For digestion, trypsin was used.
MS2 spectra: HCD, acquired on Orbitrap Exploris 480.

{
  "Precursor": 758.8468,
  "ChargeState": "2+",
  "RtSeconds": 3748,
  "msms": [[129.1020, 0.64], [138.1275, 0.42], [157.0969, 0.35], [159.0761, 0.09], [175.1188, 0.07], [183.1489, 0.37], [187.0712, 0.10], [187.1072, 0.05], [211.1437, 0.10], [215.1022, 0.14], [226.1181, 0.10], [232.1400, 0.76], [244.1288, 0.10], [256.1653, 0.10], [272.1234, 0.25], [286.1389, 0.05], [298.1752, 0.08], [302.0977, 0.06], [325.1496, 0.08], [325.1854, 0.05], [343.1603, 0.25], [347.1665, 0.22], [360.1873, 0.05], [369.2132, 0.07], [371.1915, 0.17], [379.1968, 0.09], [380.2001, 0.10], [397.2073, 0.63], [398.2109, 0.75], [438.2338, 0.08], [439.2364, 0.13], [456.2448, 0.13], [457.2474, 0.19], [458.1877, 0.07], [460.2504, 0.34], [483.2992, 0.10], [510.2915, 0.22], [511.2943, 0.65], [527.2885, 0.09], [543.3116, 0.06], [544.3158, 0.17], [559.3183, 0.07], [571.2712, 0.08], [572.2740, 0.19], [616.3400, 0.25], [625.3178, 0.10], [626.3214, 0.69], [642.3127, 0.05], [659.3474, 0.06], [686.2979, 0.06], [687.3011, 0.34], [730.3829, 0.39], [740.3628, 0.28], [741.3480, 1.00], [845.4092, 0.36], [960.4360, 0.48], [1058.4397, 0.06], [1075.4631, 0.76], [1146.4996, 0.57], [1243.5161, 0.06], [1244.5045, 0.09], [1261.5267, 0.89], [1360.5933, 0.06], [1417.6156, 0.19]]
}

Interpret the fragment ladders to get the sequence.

Precursor (2+) at m/z 758.8468: neutral mass 1515.679 Da.

Start at 19.018 (water plus a proton) and follow the y series from the C-terminus:
y1 175.1188: +156.1010 = R
y2 232.1400: +57.0212 = G
y3 347.1665: +115.0265 = D
y4 460.2504: +113.0839 = L/I
y5 559.3183: +99.0679 = V
y6 616.3400: +57.0217 = G
y7 730.3829: +114.0429 = N
y8 845.4092: +115.0263 = D
y9 960.4360: +115.0268 = D
y10 1075.4631: +115.0271 = D
y11 1146.4996: +71.0365 = A
y12 1261.5267: +115.0271 = D
y13 1360.5933: +99.0666 = V
y14 1417.6156: +57.0223 = G
From the end of the y ladder to the whole peptide (MH+): 99.07 = V

Reading from the N-terminal end, the b series starts at a proton (1.007):
b 157.0969: +156.0896 = a gap that fits R, or G + V (order open)
b 256.1653: +99.0684 = V
b 371.1915: +115.0262 = D

With a calculated mass of 1515.680 Da, VGVDADDDNGVLDGR is the matched peptide. These steps cannot tell L from I.

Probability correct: 99%
Ion assignments: a2 129.10; b2 157.10; internal DA-CO 159.08; y1 175.12; internal DA 187.07; internal VD-CO 187.11; internal VD 215.10; y2 232.14; b3 256.17; internal GVD 272.12; internal VDA 286.14; internal DAD 302.10; internal GVDA 343.16; y3 347.17; b4 371.19; y4 460.25; y5 559.32; y6 616.34; y7 730.38; y8 845.41; y9 960.44; y10-NH3 1058.44; y10 1075.46; y11 1146.50; y12-H2O 1243.52; y12-NH3 1244.50; y12 1261.53; y13 1360.59; y14 1417.62